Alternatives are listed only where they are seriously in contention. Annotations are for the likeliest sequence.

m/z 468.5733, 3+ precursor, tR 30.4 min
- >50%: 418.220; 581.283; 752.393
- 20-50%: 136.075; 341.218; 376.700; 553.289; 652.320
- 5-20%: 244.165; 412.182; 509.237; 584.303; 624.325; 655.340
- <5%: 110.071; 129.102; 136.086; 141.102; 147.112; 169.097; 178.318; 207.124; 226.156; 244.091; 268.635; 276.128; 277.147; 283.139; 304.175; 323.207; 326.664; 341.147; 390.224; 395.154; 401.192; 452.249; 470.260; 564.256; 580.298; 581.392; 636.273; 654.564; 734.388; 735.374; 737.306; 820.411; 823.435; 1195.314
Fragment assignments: 147.112 y1 +K, 244.165 y2 +P, 341.218 y3 +P, 470.260 y4 +E, 584.303 y5 +N, 655.340 y6 +A, 752.393 y7 +P, 376.700 y7²⁺, 823.435 y8 +A, 304.175 b2 +RF, 418.220 b3 +N, 581.283 b4 +Y, 652.320 b5 +A, 326.664 b5²⁺, 820.411 b7 +PA, 129.102 y1-H2O, 226.156 y2-H2O, 323.207 y3-H2O, 452.249 y4-H2O, 734.388 y7-H2O, 401.192 b3-NH3, 564.256 b4-NH3, 390.224 a3, 553.289 a4, 624.325 a5, 141.102 int AP-CO, 169.097 int AP, 244.091 int NE, 283.139 int PAN, 341.147 int NEP, 412.182 int PANE, 509.237 int PANEP, 136.075 Y immonium
Candidate: RFNYAPANEPPK
Match probability: 99%
Alternative assignments: -
Elemental formula: C64H94N18O18 | Share of listed intensity explained: 95% | Backbone bonds with an ion: 10 of 11 | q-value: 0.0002 | Measured neutral mass: 1402.698 Da

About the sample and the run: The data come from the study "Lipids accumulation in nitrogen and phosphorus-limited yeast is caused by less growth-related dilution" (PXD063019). The study covers Yarrowia lipolytica and Rhodotorula toruloides. Sample conditions: strain: IFO0880; material: cells; method: label-free data-dependent acquisition, Orbitrap Fusion Lumos. Cleavage enzyme: trypsin. Peptides were fragmented with HCD.